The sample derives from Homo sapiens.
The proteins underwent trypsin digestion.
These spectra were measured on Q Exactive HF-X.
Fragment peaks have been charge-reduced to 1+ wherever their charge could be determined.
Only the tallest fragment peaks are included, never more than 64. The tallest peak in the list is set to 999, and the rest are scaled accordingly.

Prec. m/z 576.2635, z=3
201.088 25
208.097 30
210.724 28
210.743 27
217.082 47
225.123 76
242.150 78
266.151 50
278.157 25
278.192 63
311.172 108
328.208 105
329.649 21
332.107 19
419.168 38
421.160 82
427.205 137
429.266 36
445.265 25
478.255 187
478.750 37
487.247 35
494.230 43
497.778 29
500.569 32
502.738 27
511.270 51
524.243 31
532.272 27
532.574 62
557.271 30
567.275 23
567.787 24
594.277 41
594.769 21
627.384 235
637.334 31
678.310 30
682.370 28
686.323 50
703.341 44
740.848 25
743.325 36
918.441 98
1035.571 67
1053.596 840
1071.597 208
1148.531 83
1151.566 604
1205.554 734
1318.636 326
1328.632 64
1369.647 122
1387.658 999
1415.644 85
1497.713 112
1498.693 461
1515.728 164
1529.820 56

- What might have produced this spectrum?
  1. LQS[Phospho]IGTENTEENRR 99%

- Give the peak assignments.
  y12-H3PO4 (1387.66), y10 (1205.55), y11 (1318.64), y13-H3PO4 (1515.73), b3-H3PO4 (311.17), y7 (918.44), y9 (1148.53), b2 (242.15), b2-NH3 (225.12), y5-NH3 (686.32), y10-H2O^2 (594.28), y12^2 (743.33), y8^2 (524.24), y3 (445.27), y10-NH3^2 (594.77)

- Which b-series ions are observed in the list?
  b2.

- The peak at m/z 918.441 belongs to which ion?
  m/z 918.441 is y7: the last 7 residues (NTEENRR), charge 1+.